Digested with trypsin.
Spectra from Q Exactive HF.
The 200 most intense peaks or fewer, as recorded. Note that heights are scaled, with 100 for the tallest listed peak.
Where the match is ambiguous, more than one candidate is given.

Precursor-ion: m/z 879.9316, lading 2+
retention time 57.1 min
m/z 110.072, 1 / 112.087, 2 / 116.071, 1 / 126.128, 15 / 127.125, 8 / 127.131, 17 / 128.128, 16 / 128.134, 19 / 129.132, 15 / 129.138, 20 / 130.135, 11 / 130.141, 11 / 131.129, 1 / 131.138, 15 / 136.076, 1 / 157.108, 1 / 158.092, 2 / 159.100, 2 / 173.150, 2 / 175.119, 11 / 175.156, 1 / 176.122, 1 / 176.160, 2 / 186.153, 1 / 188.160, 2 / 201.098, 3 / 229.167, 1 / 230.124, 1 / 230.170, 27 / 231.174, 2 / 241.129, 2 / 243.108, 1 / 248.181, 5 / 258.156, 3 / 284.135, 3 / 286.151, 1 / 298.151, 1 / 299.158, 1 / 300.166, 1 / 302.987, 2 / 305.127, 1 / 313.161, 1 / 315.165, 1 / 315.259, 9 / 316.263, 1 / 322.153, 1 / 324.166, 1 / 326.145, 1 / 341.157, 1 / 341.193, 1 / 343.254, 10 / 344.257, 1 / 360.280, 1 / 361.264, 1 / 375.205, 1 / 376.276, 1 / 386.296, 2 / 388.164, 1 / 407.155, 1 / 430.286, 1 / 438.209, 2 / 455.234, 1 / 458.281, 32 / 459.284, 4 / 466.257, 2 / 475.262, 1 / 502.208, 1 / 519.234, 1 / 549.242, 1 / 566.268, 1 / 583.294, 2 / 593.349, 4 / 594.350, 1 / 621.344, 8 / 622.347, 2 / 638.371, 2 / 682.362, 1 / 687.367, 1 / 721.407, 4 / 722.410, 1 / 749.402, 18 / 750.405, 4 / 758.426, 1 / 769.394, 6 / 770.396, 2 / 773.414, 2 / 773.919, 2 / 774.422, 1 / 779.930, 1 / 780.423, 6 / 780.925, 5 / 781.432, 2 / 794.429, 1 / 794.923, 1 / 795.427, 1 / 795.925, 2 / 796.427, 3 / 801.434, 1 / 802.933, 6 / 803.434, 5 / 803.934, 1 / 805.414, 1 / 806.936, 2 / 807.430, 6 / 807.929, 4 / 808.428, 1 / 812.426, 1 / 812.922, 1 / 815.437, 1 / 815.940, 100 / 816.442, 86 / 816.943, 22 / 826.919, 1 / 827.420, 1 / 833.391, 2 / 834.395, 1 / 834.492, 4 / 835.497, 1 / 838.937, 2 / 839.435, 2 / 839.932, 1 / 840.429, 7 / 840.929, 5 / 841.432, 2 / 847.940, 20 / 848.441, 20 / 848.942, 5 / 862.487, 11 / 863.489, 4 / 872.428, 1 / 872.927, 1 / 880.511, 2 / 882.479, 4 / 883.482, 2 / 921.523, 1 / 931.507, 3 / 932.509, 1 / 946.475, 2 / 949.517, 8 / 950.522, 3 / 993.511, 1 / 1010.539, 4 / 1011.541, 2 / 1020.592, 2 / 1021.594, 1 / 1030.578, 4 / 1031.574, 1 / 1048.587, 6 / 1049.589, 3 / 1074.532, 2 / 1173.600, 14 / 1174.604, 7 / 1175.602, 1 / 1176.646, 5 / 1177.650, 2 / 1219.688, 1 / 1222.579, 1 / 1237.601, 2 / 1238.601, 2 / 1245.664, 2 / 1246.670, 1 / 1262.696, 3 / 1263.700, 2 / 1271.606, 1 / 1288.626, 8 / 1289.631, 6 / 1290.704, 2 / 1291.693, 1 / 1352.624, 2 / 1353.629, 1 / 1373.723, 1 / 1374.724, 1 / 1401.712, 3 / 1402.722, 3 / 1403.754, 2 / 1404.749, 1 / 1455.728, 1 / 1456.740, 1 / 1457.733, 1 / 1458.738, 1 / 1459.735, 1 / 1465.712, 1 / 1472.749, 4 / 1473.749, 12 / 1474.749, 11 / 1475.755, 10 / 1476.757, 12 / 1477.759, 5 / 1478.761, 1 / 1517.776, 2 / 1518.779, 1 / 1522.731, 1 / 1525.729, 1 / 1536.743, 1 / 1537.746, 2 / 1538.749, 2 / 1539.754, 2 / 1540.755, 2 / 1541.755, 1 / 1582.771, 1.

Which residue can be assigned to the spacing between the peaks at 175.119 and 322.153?
The step is 147.034; methionine (M) with oxidation has residue mass 147.035 and matches it.

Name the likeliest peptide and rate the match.
(tmt)-LDYQISVQNM(ox)M(ox)R
Conf.: almost certain
Next best: none found

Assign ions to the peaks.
{"112.087": "imm R-17", "126.128": "reporter ion", "127.125": "reporter ion", "127.131": "reporter ion", "128.128": "reporter ion", "128.134": "reporter ion", "129.132": "reporter ion", "129.138": "reporter ion", "130.135": "reporter ion", "130.141": "reporter ion", "131.138": "reporter ion", "136.076": "imm Y", "157.108": "y1-18", "158.092": "y1-17", "175.119": "y1", "176.122": "y1 iso1", "230.170": "whole tag", "231.174": "whole tag iso1", "258.156": "y2-64", "305.127": "y2-17", "315.165": "internal SVQ", "315.259": "a1", "316.263": "a1 iso1", "322.153": "y2", "343.254": "b1", "344.257": "b1 iso1", "407.155": "internal DYQ", "430.286": "a2", "458.281": "b2", "459.284": "b2 iso1", "519.234": "y4-64", "593.349": "a3", "594.350": "a3 iso1", "621.344": "b3", "622.347": "b3 iso1", "721.407": "a4", "722.410": "a4 iso1", "749.402": "b4", "750.405": "b4 iso1", "833.391": "y7-64", "834.395": "y7-64 iso1", "834.492": "a5", "835.497": "a5 iso1", "847.940": "prec-64(2+)", "848.441": "prec-64(2+) iso1", "848.942": "prec-64(2+) iso2", "862.487": "b5", "863.489": "b5 iso1", "921.523": "a6", "931.507": "b6-18", "932.509": "b6-18 iso1", "946.475": "y8-64", "949.517": "b6", "950.522": "b6 iso1", "1020.592": "a7", "1021.594": "a7 iso1", "1030.578": "b7-18", "1031.574": "b7-18 iso1", "1048.587": "b7", "1049.589": "b7 iso1", "1074.532": "y9-64", "1176.646": "b8", "1177.650": "b8 iso1", "1237.601": "y10-64", "1238.601": "y10-64 iso1", "1352.624": "y11-64", "1353.629": "y11-64 iso1", "1373.723": "b10-64", "1374.724": "b10-64 iso1"}

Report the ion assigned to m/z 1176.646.
Assignment for m/z 1176.646: b8, i.e. the first 8 residues (LDYQISVQ), charge 1+.